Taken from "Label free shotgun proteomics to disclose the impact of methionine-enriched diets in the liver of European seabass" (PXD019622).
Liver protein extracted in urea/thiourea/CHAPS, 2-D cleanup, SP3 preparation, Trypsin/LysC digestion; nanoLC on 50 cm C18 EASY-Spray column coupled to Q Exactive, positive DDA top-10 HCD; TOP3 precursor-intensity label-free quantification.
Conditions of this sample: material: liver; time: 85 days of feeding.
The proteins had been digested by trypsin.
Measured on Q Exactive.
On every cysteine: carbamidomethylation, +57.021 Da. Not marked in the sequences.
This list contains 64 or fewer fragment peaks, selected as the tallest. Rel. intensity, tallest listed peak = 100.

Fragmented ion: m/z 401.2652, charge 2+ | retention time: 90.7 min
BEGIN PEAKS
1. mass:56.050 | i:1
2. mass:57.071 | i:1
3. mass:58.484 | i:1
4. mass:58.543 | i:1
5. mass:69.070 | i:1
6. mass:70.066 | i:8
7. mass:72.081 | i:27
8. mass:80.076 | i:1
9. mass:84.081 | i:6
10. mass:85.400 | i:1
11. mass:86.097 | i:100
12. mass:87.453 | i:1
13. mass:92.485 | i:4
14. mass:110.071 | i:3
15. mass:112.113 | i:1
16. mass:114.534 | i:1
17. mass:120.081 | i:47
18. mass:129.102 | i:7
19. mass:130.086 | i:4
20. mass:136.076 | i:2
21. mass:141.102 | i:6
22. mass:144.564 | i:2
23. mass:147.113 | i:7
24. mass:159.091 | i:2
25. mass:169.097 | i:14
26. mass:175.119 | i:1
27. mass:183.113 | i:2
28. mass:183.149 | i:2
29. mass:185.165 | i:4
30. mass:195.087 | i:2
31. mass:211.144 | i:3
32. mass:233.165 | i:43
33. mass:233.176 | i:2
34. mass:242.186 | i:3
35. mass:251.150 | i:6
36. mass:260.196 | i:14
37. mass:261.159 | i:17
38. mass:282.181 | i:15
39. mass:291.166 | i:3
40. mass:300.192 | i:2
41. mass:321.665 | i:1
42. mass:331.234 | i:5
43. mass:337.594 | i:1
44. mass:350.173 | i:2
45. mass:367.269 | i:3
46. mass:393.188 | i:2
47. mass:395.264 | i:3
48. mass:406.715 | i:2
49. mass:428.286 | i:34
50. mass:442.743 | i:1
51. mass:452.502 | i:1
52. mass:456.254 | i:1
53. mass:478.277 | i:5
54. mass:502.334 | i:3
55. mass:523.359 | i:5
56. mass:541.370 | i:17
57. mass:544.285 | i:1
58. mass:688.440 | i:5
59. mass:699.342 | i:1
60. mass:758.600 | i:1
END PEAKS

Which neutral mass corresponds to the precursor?
800.516 Da; that is (m/z − 1.00728) times 2.

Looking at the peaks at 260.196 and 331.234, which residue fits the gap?
Gap: 71.038 | Match: alanine (A) | Residue mass: 71.037

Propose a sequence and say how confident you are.
LFLPALK
Match confidence: firm

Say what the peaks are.
147.113 -> y1+ | 260.196 -> y2+ | 331.234 -> y3+ | 428.286 -> y4+ | 541.370 -> y5+ | 688.440 -> y6+ | 261.159 -> b2+ | 129.102 -> y1-H2O+ | 130.086 -> y1-NH3+ | 242.186 -> y2-H2O+ | 233.165 -> a2+ | 141.102 -> int(PA-CO) | 169.097 -> int(PA) | 183.149 -> int(LP-CO) | 211.144 -> int(LP) | 282.181 -> int(LPA) | 395.264 -> int(LPAL) | 70.066 -> imm. P | 84.081 -> imm. K-NH3 | 86.097 -> imm. L/I | 120.081 -> imm. F

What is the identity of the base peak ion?
The peak at m/z 86.097 belongs to imm. L/I, i.e. the immonium ion of leucine or isoleucine.

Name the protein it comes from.
S-acyl fatty acid synthase thioesterase, medium chain (olah, A0A8P4KIP6), residues 164 to 170.

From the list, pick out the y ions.
y1, y2, y3, y4, y5 and y6.

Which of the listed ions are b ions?
b2.